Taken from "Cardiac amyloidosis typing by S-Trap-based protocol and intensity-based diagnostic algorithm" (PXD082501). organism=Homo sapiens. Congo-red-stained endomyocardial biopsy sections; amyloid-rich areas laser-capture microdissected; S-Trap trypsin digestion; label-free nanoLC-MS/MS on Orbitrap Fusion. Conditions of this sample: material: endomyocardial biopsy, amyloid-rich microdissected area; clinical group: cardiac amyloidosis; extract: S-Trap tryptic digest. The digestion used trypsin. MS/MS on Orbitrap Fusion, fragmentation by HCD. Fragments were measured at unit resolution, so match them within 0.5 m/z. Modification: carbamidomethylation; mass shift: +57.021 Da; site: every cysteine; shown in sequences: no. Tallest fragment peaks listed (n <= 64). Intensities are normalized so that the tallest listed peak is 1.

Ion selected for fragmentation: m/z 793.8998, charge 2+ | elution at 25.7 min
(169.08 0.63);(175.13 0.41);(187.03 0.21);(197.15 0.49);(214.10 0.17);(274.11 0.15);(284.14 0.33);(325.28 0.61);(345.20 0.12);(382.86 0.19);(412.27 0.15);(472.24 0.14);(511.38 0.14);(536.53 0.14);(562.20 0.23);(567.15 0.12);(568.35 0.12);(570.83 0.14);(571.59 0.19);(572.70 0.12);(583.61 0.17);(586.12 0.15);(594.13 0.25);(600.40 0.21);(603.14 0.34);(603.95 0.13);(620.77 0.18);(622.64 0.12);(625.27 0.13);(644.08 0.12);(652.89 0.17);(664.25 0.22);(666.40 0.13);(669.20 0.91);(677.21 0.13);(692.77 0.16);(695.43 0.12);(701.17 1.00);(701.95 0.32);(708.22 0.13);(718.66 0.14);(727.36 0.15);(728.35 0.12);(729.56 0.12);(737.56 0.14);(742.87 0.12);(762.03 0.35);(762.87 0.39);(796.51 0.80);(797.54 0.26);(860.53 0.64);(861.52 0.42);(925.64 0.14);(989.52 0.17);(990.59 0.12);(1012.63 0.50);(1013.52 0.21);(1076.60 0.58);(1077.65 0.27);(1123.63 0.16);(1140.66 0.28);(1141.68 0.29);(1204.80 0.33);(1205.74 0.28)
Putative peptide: GEPVQSEPVKM[Oxidation]VDR
Confidence: 99%
Molecular formula: C66H111N19O24S
Monoisotopic mass: 1585.7770 Da
Intensity explained: 37%
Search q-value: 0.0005
Organism: Homo sapiens
Observed mass: 1585.785 Da
Order taken from the database: G1-E2, P8-V9, K10-D13
Ions assigned: 169.08 = b2-H2O+ | 175.13 = y1+ | 187.03 = b2+ | 284.14 = b3+ | 511.38 = b5+ | 603.14 = y10++ | 664.25 = y5+ | 701.17 = y12++ | 727.36 = b7+ | 860.53 = y7+ | 861.52 = y7+ M+1 | 989.52 = y8+ | 990.59 = y8+ M+1 | 1076.60 = y9+ | 1077.65 = y9+ M+1 | 1204.80 = y10+ | 1205.74 = y10+ M+1